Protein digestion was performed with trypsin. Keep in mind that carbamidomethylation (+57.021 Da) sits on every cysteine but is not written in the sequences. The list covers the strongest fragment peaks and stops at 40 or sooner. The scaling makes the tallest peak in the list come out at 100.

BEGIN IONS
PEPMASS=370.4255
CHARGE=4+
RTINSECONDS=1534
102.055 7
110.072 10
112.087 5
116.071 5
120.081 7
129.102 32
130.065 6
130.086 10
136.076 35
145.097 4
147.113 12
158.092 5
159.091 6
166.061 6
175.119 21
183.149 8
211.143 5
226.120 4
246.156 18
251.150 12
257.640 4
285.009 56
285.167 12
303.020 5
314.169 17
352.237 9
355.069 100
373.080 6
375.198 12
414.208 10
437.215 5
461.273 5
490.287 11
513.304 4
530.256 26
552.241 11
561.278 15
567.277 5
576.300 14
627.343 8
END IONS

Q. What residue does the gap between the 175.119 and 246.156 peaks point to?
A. Gap 71.037: alanine (A), residue mass 71.037.

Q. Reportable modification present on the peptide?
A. Yes, report oxidation on M4.

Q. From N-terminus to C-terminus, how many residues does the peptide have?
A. Residue count: 11.

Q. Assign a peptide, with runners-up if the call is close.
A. {"RQEM(+15.99)NDKWEAR": "confident"}

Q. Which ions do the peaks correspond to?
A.
175.119,y1
246.156,y2
375.198,y3
561.278,y4
285.167,b2
414.208,b3
158.092,y1-NH3
102.055,imm E
112.087,imm R-NH3
159.091,imm W